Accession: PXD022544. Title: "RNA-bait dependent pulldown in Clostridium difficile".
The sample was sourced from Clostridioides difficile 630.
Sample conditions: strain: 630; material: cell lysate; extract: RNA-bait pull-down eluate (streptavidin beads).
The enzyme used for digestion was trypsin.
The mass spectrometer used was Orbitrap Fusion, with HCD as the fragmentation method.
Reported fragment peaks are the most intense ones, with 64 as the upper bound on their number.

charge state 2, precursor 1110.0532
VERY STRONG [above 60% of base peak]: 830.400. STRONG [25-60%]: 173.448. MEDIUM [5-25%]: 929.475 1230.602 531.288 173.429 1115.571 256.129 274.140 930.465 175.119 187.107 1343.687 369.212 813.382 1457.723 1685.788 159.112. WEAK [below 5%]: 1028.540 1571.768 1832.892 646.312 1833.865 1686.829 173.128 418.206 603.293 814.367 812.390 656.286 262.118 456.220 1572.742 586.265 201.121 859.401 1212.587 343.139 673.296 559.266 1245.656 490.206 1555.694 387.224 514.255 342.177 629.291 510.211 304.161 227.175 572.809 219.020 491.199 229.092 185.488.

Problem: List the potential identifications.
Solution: SVSIFNNNIDSVVPSDLNER
Probability: 99%

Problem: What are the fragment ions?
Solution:
159.112 a2
173.128 int SI-CO
175.119 y1
187.107 b2
201.121 int SI
229.092 int NN
256.129 b3-H2O
262.118 int FN
274.140 b3
304.161 y2
342.177 int NNI
343.139 int NNN
369.212 b4-H2O
387.224 b4
418.206 y3
456.220 int NNNI
490.206 int FNNN
514.255 y4-NH3
531.288 y4
629.291 y5-NH3
646.312 y5
656.286 int PSDLNE
812.390 y7-H2O
813.382 y7-NH3
830.400 y7
859.401 b8-NH3
929.475 y8
1028.540 y9
1115.571 y10
1212.587 y11-H2O
1230.602 y11
1343.687 y12
1457.723 y13
1571.768 y14
1685.788 y15
1832.892 y16

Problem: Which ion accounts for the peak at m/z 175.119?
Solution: At m/z 175.119: y1, corresponding to the last residue (R), charge 1+.

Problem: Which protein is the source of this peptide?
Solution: Uncharacterized protein (CD630_27160, Q183F1), residues 191 to 210.